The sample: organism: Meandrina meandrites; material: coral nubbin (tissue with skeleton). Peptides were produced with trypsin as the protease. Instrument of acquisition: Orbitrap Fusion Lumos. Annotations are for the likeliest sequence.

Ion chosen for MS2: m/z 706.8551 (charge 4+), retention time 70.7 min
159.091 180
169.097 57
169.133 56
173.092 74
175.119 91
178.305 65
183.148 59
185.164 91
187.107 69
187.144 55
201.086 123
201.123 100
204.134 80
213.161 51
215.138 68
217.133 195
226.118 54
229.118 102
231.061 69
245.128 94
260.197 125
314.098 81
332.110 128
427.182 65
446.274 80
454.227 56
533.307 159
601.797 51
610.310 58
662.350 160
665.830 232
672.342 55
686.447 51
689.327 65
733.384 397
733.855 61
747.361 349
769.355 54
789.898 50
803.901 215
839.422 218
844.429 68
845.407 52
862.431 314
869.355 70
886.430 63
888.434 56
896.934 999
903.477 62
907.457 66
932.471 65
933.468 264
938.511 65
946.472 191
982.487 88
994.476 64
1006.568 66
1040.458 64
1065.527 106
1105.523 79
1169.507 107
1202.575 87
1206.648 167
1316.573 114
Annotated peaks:
159.091: imm. W
169.097: b2-17
173.092: AE-28 internal
201.086: AE internal
201.123: SL internal
229.118: LD internal
231.061: DD internal
260.197: y2
446.274: y3
533.307: y4
601.797: b11^2
662.350: y5
665.830: b12^2
733.384: y6
747.361: b13^2
803.901: b14^2
839.422: b15^2
844.429: y7-18
845.407: y7-17
862.431: y7
888.434: b16-17^2
896.934: b16^2
933.468: y8
946.472: b17^2
1065.527: b10
1202.575: b11
Candidate peptides:
1. KGHLDDSLQAHQYLADVAEAESWLK	0.99
Modified residues: none; Chemical formula: C125H190N34O41; Calculated monoisotopic mass: 2823.3828 Da; Precursor error: +3.0 ppm; Share of listed intensity explained: 63%; Measured neutral mass: 2823.391 Da; Order not shown by the fragments: K1-A10, L24-K25